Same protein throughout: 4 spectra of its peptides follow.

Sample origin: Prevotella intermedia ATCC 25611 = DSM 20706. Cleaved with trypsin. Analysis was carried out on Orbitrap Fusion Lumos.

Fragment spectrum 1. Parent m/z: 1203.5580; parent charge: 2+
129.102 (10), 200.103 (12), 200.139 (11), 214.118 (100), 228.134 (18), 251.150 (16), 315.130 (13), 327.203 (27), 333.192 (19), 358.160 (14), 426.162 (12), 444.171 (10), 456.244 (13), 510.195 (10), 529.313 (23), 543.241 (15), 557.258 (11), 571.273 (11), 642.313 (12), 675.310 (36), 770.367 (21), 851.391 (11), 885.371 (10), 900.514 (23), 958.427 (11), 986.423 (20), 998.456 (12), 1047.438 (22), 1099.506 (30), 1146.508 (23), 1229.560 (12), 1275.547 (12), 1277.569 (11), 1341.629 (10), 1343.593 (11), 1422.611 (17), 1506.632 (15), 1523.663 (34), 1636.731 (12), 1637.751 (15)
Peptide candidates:
1. VNIEDAQITFEVDEQHIENY (0.99)
What each peak is: 214.118 -> b2 | 675.310 -> y5 | 1523.663 -> y12 | 327.203 -> b3 | 1146.508 -> y9 | 1047.438 -> y8 | 770.367 -> b7 | 228.134 -> NI internal | 1422.611 -> y11 | 251.150 -> HI internal | 1506.632 -> y12-17 | 358.160 -> IED internal | 315.130 -> DAQ internal | 456.244 -> b4 | 642.313 -> b6 | 1636.731 -> y13 | 1275.547 -> y10 | 200.103 -> AQ internal | 571.273 -> b5 | 200.139 -> NI-28 internal | 510.195 -> DEQH internal | 444.171 -> EDAQ internal

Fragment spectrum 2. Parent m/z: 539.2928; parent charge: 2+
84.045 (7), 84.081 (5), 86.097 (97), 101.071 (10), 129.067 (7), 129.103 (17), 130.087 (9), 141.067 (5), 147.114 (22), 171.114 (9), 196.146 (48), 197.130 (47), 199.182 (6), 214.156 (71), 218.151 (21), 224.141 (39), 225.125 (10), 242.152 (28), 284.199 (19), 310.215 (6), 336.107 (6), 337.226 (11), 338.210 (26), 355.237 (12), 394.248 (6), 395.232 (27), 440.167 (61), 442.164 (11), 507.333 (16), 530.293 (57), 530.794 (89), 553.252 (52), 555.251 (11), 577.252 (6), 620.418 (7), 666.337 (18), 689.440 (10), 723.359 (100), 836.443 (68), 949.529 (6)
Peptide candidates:
1. QLLGLIC[+119.0041]AK (0.90)
What each peak is: 723.359 -> y6 | 86.097 -> imm(L/I) | 214.156 -> a2 | 836.443 -> y7 | 440.167 -> y3 | 530.293 -> parent-18^2+ | 553.252 -> y4 | 224.141 -> b2-18 | 242.152 -> b2 | 395.232 -> b4-17 | 338.210 -> b3-17 | 147.114 -> y1 | 218.151 -> y2 | 284.199 -> LLG internal | 666.337 -> y5 | 129.103 -> y1-18 | 507.333 -> b5-18 | 355.237 -> b3 | 337.226 -> b3-18 | 225.125 -> b2-17 | 101.071 -> a1 | 130.087 -> y1-17 | 171.114 -> LG internal | 620.418 -> b6-18 | 84.045 -> imm(Q-17) | 394.248 -> b4-18 | 336.107 -> IC[+119.0041] internal | 949.529 -> y8 | 84.081 -> imm(K-17)

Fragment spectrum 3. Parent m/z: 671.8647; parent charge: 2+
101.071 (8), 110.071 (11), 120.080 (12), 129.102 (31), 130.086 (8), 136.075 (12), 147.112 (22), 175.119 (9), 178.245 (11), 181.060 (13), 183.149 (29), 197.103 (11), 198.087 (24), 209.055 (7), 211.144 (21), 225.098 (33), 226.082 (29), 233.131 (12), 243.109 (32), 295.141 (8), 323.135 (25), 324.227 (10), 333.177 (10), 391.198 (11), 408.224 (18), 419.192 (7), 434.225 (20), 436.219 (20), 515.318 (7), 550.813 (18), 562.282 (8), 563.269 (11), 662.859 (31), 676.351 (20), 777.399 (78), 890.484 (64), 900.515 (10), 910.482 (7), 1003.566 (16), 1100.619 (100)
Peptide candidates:
1. QNPIITLETADK (0.99)
What each peak is: 1100.619 -> y10 | 777.399 -> y7 | 890.484 -> y8 | 225.098 -> b2-18 | 243.109 -> b2 | 129.102 -> y1-18 | 662.859 -> parent-18^2+ | 183.149 -> PI-28 internal | 226.082 -> b2-17 | 323.135 -> b3-17 | 147.112 -> y1 | 211.144 -> PI internal | 676.351 -> y6 | 436.219 -> b4-17 | 434.225 -> y4 | 550.813 -> y10^2+ | 1003.566 -> y9 | 563.269 -> y5 | 333.177 -> y3 | 324.227 -> PII internal | 101.071 -> a1 | 130.086 -> y1-17

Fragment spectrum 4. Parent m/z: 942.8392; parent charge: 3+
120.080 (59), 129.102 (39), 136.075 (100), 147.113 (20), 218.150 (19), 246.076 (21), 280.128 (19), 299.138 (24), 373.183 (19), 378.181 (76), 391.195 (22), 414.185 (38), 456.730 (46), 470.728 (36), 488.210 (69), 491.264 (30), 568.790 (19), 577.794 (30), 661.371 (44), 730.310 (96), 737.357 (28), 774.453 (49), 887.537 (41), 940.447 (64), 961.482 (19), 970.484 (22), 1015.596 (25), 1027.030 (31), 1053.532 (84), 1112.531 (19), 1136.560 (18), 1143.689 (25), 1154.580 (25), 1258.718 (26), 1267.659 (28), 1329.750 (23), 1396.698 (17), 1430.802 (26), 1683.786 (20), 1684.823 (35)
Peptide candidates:
1. SERN[+0.9840]QNPIITLETADKQLLGLIC[+57.0215]AK (0.90)
2. SERNQN[+0.9840]PIITLETADKQLLGLIC[+57.0215]AK (0.05)
What each peak is for the first candidate: 730.310 -> b6 | 1053.532 -> b9 | 378.181 -> y3 | 488.210 -> b4 | 940.447 -> b8 | 774.453 -> y7 | 661.371 -> y6 | 887.537 -> y8 | 129.102 -> y1-18 | 414.185 -> b7^2+ | 470.728 -> b8^2+ | 1027.030 -> b18^2+ | 577.794 -> b10^2+ | 491.264 -> y4 | 1267.659 -> b11 | 1258.718 -> y11 | 1430.802 -> y13 | 1015.596 -> y9 | 1143.689 -> y10 | 1154.580 -> b10 | 1329.750 -> y12 | 970.484 -> b17^2+ | 147.113 -> y1 | 373.183 -> b3 | 568.790 -> b10-18^2+ | 218.150 -> y2 | 961.482 -> b17-18^2+ | 1136.560 -> b10-18 | 1396.698 -> b12

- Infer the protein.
  Large ribosomal subunit protein uL6 (rplF, A0A2A6EDS4).

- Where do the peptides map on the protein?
  VNIEDAQITFEVDEQHIENY (43-62), SERNQNPIITLETADKQLLGLICAK (131-155), QNPIITLETADK (135-146), QLLGLICAK (147-155).

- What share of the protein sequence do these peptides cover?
  The sequence coverage is 45 of 188 residues, equal to 24%.